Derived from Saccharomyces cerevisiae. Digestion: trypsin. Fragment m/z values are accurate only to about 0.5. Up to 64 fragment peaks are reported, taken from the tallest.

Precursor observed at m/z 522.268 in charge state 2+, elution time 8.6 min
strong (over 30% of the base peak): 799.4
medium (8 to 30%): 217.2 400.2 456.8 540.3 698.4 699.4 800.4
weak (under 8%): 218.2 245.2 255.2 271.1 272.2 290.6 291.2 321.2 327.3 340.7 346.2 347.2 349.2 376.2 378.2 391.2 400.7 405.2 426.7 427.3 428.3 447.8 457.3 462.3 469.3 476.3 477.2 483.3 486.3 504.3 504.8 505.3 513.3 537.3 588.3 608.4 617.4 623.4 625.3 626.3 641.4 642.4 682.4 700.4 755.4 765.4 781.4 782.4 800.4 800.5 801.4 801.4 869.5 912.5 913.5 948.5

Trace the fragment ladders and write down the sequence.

The precursor appears at m/z 522.268 with charge 2+; its neutral mass is 1042.521 Da.

y ions, from the C-terminus, starting at water plus a proton (19.018):
y? 427.3: +408.3 = unidentified residues
y? 540.3: +113.0 = L/I
y? 641.4: +101.1 = T
y? 698.4: +57.0 = G
y? 799.4: +101.0 = T
y? 912.5: +113.1 = L/I
From the last y ion up to MH+: 131.0 = M

Starting from a proton (1.007), the b series reads from the N-terminus:
b2 245.2: +244.2 = maybe D + E, or F + P, or L/I + M, or M(+15.99) + P; order not shown
b3 346.2: +101.0 = T
b5 504.3: +158.1 = maybe A + S, or G + T; order not shown
b6 617.4: +113.1 = L/I
b8 869.5: +252.1 = maybe D + H; order not shown
The last b ion falls 156.0 short of MH+ minus water, which corresponds to R

Putting the steps together: MLTGTL[252.1]R. This is not a full sequence. L is written for L/I.

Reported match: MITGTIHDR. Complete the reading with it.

The gap of 252.1 is HD, calculated 252.086.
Whole peptide: calculated 1042.523 Da, measured 1042.521.

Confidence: firm
Assigned peaks: 427.3 = y3, 540.3 = y4, 641.4 = y5, 698.4 = y6, 799.4 = y7, 400.2 = y7²⁺, 912.5 = y8, 456.8 = y8²⁺, 245.2 = b2, 346.2 = b3, 504.3 = b5, 617.4 = b6, 869.5 = b8, 781.4 = y7-H2O, 486.3 = b5-H2O, 217.2 = a2, 513.3 = precursor-H2O²⁺, 642.4 = y5+i, 699.4 = y6+i, 800.4 = y7+i, 913.5 = y8+i